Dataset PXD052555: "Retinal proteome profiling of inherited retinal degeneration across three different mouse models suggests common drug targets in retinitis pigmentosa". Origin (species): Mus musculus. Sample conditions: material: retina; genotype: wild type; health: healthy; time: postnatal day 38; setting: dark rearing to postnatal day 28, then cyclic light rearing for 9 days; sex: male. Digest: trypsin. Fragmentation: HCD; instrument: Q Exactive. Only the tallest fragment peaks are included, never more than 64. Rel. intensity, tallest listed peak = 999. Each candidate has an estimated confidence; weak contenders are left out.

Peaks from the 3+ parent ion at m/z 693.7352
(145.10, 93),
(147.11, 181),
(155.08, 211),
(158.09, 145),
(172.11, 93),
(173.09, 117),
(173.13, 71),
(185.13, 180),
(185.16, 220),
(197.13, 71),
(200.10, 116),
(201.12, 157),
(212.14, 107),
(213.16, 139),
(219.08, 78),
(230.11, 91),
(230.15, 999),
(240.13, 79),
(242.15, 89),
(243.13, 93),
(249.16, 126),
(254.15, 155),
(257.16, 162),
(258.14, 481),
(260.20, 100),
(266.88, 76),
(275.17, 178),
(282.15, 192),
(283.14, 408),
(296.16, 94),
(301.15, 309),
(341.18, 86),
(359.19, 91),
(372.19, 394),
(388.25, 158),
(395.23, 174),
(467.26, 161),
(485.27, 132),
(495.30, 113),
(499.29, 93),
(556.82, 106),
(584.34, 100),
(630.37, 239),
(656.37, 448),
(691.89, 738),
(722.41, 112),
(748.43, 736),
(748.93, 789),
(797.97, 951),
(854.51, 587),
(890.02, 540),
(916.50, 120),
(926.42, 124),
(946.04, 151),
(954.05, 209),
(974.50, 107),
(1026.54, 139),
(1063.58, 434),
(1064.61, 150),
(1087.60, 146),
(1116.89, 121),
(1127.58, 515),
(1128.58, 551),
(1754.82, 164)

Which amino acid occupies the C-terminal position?
The residue is lysine (K).

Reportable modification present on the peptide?
Modifications to report: none.

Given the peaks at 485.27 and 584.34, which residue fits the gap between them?
Taking the difference yields 99.07, in agreement with valine (V), residue mass 99.07.

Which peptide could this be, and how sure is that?
  ATQALVLAPTRELAQQIQK - secure

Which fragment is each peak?
147.11 [y1+ +K], 275.17 [y2+ +Q], 388.25 [y3+ +I], 656.37 [y11++], 691.89 [y12++ +A], 748.43 [y13++ +L], 797.97 [y14++ +V], 854.51 [y15++ +L], 890.02 [y16++ +A], 954.05 [y17++ +Q], 173.09 [b2+ +AT], 301.15 [b3+ +Q], 372.19 [b4+ +A], 485.27 [b5+ +L], 584.34 [b6+ +V], 257.16 [y2-H2O+], 258.14 [y2-NH3+], 499.29 [y4-NH3+], 155.08 [b2-H2O+], 283.14 [b3-H2O+], 467.26 [b5-H2O+], 145.10 [a2+], 172.11 [int QA-CO], 185.13 [int AL], 185.16 [int LV-CO], 200.10 [int QA], 213.16 [int LV], 230.11 [int TQ], 242.15 [int QI], 243.13 [int EL], 748.93 [y13++ isotope]

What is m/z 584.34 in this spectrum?
It is b6+ at m/z 584.34: the first 6 residues (ATQALV), charge 1+.

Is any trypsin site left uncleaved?
Missed cleavage count: 1; located after R11.

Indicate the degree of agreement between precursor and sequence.
The error is -0.5 ppm relative to the theoretical m/z of 693.7355.

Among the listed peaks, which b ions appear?
b2, b3, b4, b5 and b6.